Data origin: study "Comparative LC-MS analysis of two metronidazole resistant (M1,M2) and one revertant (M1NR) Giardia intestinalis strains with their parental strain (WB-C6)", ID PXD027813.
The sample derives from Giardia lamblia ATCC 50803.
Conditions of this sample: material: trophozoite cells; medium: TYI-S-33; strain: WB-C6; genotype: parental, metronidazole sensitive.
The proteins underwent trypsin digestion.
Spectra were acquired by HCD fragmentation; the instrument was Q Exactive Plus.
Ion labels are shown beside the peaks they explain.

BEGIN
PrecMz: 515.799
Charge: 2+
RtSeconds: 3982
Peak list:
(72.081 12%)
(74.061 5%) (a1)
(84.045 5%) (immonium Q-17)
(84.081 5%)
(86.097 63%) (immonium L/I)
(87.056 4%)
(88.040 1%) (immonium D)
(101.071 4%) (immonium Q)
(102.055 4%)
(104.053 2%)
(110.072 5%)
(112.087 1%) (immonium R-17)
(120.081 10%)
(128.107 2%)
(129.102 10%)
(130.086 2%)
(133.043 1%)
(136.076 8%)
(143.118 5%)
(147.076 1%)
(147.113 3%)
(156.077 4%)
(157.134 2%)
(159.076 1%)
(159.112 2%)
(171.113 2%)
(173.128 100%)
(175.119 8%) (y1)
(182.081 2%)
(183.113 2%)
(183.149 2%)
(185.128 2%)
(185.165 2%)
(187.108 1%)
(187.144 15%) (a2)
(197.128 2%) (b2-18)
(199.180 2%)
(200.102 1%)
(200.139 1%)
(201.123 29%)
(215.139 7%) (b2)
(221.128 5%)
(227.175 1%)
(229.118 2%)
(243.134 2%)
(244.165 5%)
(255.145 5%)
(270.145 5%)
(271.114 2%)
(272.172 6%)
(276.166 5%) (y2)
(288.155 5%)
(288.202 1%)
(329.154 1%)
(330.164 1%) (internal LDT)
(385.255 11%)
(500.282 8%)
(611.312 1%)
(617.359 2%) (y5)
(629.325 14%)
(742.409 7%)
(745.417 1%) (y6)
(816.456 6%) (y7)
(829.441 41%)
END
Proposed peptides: {"TIAQLLDTR": 0.70, "TIAQLIDTR": 0.30}
I/L variants: identical fragment masses.
Measured neutral mass: 1029.583 Da
Further peaks fit a co-eluting peptide: SISLEDLPR, charge 2, m/z 515.28; its peaks: b2 201.123, y2 272.172, b3 288.155, y3 385.255, y4 500.282, y5 629.325, y6 742.409, y7 829.441